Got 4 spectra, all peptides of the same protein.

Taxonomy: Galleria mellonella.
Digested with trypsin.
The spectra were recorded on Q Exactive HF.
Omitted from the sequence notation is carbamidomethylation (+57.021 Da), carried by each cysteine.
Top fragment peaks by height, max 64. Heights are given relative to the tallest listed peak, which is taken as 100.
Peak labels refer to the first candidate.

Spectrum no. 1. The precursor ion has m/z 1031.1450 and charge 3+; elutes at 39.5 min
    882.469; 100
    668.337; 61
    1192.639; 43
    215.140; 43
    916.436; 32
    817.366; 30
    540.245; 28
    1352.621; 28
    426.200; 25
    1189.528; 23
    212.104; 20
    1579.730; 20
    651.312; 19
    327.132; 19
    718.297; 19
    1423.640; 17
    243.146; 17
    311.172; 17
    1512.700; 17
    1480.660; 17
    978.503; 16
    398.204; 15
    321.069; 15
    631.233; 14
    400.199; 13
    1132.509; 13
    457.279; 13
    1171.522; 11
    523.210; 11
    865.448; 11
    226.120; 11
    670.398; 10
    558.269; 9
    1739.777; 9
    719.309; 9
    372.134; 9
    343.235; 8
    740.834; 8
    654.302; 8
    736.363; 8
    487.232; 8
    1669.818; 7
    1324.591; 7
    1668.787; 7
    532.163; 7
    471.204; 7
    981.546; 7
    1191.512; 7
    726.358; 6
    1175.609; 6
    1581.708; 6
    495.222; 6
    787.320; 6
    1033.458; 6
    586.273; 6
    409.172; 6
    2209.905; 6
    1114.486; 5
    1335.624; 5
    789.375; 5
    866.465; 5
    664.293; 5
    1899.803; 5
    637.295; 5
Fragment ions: {"y8": 882.469, "internal PDNVNK": 668.337, "y11": 1192.639, "y2": 215.140, "b8": 916.436, "b7": 817.366, "internal PDNVN": 540.245, "internal NVPD": 426.200, "b11": 1189.528, "internal PN": 212.104, "b15": 1579.730, "internal PDN": 327.132, "b6": 718.297, "b13": 1423.640, "internal NK": 243.146, "internal PNV": 311.172, "y13": 1512.700, "b14": 1480.660, "internal CC": 321.069, "b3": 400.199, "b10": 1132.509, "y4": 457.279, "b11-18": 1171.522, "y8-17": 865.448, "y6": 670.398, "b5": 558.269, "b16": 1739.777, "internal CPN": 372.134, "y3": 343.235, "b14(2+)": 740.834, "b4": 487.232, "y15": 1668.787, "internal CCPN": 532.163, "internal CPNV": 471.204, "y9": 981.546, "y11-17": 1175.609, "b11-18(2+)": 586.273, "y12-17": 1335.624, "a7": 789.375, "b17": 1899.803, "internal PNVPDN": 637.295}
Sequence: YVHSACVVDTGYAGVCCPNVPDNVNKPV - secure

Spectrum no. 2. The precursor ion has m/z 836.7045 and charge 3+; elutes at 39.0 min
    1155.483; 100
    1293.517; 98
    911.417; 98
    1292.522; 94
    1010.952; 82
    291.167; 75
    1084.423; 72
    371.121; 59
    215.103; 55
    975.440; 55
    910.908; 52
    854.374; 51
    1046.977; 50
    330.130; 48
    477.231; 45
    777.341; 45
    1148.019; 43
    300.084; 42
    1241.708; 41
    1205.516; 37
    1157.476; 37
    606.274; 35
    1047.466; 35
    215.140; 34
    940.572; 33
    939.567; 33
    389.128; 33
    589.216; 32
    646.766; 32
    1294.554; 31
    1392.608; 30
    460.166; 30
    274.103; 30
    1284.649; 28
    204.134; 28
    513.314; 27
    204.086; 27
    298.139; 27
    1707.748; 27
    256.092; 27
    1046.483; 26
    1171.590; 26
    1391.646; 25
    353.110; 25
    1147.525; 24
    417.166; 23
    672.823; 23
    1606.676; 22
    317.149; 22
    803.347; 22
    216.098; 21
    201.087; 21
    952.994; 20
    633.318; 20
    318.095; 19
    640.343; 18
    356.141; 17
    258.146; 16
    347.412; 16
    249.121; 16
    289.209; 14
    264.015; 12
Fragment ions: {"y11": 1155.483, "y12 iso1": 1293.517, "y17(2+) iso1": 911.417, "y12": 1292.522, "y19(2+)": 1010.952, "y3": 291.167, "y10": 1084.423, "b2": 215.103, "y18(2+)": 975.440, "y17(2+)": 910.908, "y16(2+)": 854.374, "y20(2+) iso1": 1046.977, "b3": 330.130, "y5": 477.231, "y8": 777.341, "y22(2+) iso1": 1148.019, "internal DDS-18": 300.084, "y6": 606.274, "internal IT": 215.140, "internal DDSA": 389.128, "y12(2+)": 646.766, "internal DSA": 274.103, "y2": 204.134, "y16": 1707.748, "internal DSA-18": 256.092, "y20(2+)": 1046.483, "y22(2+)": 1147.525, "b4": 417.166, "y15": 1606.676, "internal TSQ": 317.149, "internal SQ": 216.098, "internal AE": 201.087, "internal DDS": 318.095}
Sequence: VDDSAAEITSQVHAFCGNEGESGK - secure

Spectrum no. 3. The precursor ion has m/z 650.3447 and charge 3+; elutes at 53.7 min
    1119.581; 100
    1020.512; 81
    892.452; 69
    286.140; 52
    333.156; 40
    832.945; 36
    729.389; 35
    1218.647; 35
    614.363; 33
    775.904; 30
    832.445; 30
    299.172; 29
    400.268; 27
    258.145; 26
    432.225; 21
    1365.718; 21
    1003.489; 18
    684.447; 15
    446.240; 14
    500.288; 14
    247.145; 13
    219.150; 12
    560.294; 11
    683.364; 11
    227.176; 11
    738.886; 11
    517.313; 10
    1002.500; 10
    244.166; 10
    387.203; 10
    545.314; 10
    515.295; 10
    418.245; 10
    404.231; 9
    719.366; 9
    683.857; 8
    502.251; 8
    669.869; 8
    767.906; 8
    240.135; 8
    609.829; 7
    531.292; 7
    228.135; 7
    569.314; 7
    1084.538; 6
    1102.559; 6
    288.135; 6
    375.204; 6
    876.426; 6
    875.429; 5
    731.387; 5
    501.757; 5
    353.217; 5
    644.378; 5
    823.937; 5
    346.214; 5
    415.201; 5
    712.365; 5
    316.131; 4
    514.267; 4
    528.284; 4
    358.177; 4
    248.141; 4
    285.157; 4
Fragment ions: {"y9": 1119.581, "y8": 1020.512, "y7": 892.452, "b3": 286.140, "internal GQF": 333.156, "y14(2+) iso1": 832.945, "y6": 729.389, "y10": 1218.647, "y5": 614.363, "y13(2+)": 775.904, "y14(2+)": 832.445, "y5-17(2+)": 299.172, "y3": 400.268, "internal GQFV": 432.225, "y11": 1365.718, "y8-17": 1003.489, "internal LGQF": 446.240, "internal FV": 247.145, "internal FV-28": 219.150, "y9(2+)": 560.294, "y11(2+)": 683.364, "internal IL": 227.176, "y12-17(2+)": 738.886, "y8-18": 1002.500, "y2": 244.166, "y4": 515.295, "y8-17(2+)": 502.251, "y10(2+)": 609.829, "internal VQ": 228.135, "y9-17": 1102.559, "internal QFV": 375.204, "y7-17 iso1": 876.426, "y7-17": 875.429, "y8-18(2+)": 501.757, "y14-17(2+)": 823.937, "internal FVV": 346.214, "y6-17": 712.365}
Sequence: DGILGQFVVQYDVDRPK - secure

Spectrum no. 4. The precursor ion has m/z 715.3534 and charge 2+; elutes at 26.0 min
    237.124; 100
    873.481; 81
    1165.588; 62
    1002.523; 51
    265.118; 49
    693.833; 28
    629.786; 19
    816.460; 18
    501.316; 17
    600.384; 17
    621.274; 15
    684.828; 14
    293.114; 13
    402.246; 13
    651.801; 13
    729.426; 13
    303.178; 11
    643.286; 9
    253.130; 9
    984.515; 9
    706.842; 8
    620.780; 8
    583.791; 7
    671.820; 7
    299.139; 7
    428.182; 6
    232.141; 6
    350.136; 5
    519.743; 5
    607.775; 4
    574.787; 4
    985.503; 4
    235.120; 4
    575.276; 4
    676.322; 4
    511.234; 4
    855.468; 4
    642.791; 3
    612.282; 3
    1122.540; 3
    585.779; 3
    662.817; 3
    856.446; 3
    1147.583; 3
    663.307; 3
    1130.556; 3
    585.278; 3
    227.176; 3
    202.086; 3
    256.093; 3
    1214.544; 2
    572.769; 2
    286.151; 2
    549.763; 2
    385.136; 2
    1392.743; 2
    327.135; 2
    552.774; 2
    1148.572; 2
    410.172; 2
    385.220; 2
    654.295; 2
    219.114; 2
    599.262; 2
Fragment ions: {"a2": 237.124, "y9": 873.481, "y11": 1165.588, "y10": 1002.523, "b2": 265.118, "y8": 816.460, "y5": 501.316, "y6": 600.384, "internal YE": 293.114, "y4": 402.246, "y7": 729.426, "y3": 303.178, "y10-18": 984.515, "precursor-17(2+)": 706.842, "internal YY-28": 299.139, "b3": 428.182, "y2": 232.141, "internal YEG": 350.136, "y11-17(2+)": 574.787, "y10-17": 985.503, "y9-18": 855.468, "y9-17": 856.446, "y11-18": 1147.583, "y3-17": 286.151, "internal YY": 327.135, "b3-18": 410.172, "y4-17": 385.220}
Sequence: TYYEGSEVVVAGR - secure

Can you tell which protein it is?
Inter-alpha-trypsin inhibitor heavy chain H4-like isoform X1 (LOC113522488, A0A6J3CFW0).

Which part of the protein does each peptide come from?
DGILGQFVVQYDVDRPK (296-312), TYYEGSEVVVAGR (617-629), VDDSAAEITSQVHAFCGNEGESGK (630-653), YVHSACVVDTGYAGVCCPNVPDNVNKPV (968-995).

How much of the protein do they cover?
Coverage: 82 of 995 residues, 8%.